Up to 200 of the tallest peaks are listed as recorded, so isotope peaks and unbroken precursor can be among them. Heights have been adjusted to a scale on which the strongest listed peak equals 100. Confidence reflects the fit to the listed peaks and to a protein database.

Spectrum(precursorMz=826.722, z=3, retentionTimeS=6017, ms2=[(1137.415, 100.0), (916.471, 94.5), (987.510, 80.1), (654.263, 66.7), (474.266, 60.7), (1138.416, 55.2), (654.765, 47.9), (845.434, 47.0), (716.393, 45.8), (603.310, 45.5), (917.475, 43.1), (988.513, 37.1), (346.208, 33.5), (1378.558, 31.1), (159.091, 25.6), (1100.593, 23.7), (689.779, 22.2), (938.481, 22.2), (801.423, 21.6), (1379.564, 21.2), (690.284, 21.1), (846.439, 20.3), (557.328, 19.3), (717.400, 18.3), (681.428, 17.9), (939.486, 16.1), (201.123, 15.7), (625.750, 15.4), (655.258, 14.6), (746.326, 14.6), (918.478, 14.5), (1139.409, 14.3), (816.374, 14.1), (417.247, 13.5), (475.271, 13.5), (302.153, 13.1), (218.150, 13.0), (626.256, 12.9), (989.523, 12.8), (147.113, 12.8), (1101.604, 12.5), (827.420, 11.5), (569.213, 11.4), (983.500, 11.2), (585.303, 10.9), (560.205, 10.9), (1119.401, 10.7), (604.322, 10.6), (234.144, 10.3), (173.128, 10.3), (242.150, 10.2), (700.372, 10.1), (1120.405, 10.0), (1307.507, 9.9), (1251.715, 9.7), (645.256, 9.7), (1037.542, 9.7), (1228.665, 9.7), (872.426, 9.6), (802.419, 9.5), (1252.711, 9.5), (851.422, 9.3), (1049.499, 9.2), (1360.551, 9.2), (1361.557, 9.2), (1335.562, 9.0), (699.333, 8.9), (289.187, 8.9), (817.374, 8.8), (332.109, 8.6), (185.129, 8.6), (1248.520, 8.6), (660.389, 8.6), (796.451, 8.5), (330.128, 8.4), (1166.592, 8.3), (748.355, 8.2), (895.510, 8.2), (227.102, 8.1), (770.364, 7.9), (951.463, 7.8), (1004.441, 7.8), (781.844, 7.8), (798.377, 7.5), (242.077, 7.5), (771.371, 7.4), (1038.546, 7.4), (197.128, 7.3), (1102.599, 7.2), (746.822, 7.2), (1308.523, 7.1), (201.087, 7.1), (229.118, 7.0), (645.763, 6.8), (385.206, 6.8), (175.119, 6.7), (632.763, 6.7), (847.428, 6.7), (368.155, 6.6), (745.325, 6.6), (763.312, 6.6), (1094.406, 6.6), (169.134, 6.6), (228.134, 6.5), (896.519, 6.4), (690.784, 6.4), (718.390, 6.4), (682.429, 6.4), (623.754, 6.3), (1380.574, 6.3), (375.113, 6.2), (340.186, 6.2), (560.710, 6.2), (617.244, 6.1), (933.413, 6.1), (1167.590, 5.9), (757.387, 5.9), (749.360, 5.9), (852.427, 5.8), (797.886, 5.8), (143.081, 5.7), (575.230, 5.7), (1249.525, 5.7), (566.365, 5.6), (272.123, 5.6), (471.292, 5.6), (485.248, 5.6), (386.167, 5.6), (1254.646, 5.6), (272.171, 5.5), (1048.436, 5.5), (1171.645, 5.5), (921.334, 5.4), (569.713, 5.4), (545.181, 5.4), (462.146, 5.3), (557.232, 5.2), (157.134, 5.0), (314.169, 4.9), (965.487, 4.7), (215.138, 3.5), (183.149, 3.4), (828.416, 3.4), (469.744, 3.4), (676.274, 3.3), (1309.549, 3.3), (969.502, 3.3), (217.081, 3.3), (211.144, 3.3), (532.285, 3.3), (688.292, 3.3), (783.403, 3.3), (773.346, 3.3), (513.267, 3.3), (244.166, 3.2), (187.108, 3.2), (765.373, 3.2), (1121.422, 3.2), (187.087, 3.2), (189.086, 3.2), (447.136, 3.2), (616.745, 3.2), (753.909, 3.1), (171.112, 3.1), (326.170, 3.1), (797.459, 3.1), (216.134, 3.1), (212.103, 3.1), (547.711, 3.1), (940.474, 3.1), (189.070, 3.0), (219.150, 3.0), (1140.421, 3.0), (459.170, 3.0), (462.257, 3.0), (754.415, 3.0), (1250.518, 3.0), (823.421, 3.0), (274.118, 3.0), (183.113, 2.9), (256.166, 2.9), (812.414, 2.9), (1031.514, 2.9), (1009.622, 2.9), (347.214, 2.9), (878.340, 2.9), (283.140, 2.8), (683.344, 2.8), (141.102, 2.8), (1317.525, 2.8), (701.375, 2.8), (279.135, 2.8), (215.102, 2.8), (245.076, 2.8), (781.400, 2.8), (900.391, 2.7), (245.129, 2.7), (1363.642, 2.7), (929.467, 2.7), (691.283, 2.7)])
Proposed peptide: [+43.0058]-SEDSTKDDTDLGALAAEIEGAGAAK
How sure: moderate, 75%
Precursor neutral mass: 2477.144 Da
Identified fragments: 143.081 is internal AA; 147.113 is y1; 157.134 is internal AL-CO; 171.112 is internal LG; 185.129 is internal AL; 189.086 is internal ST; 201.087 is internal AE; 201.123 is y2-NH3; 217.081 is internal DT; 218.150 is y2; 229.118 is internal DL; 242.077 is b2-H2O; 242.150 is internal LGA; 245.076 is internal ED; 256.166 is internal ALA; 272.123 is internal AAE; 289.187 is y3; 314.169 is internal AEI; 332.109 is internal EDS; 346.208 is y4; 347.214 is y4 iso1; 375.113 is b3; 385.206 is internal LAAE; 417.247 is y5; 447.136 is internal DDTD; 462.146 is b4; 474.266 is y6; 475.271 is y6 iso1; 485.248 is y11-H2O++; 545.181 is b5-H2O; 560.205 is b10-H2O++; 560.710 is b10-H2O++ iso1; 569.213 is b10++; 569.713 is b10++ iso1; 585.303 is y7-H2O; 603.310 is y7; 616.745 is b11-H2O++; 617.244 is b11-NH3++; 625.750 is b11++; 626.256 is b11++ iso1; 645.256 is b12-H2O++; 645.763 is b12-H2O++ iso1; 654.263 is b12++; 654.765 is b12++ iso1; 689.779 is b13++; 690.284 is b13++ iso1; 690.784 is b13++ iso2; 691.283 is b13++ iso3; 716.393 is y8; 717.400 is y8 iso1; 746.326 is b14++; 746.822 is b14++ iso1; 781.844 is b15++; 845.434 is y9; 846.439 is y9 iso1; 916.471 is y10; 917.475 is y10 iso1; 918.478 is y10 iso2; 921.334 is b8; 969.502 is y11-H2O; 987.510 is y11; 988.513 is y11 iso1; 989.523 is y11 iso2; 1100.593 is y12; 1101.604 is y12 iso1; 1102.599 is y12 iso2; 1119.401 is b10-H2O; 1120.405 is b10-H2O iso1; 1137.415 is b10; 1138.416 is b10 iso1; 1360.551 is b13-H2O; 1361.557 is b13-H2O iso1; 1378.558 is b13; 1379.564 is b13 iso1; 1380.574 is b13 iso2

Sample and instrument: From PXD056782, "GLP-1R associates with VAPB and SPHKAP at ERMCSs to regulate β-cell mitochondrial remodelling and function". Species of origin: Rattus norvegicus. Sample conditions: material: beta cell line (insulinoma cells); extract: anti-FLAG co-immunoprecipitate, on-bead tryptic digest. Peptides were generated by digestion with trypsin. Mass spectrometer Q Exactive, fragmentation HCD.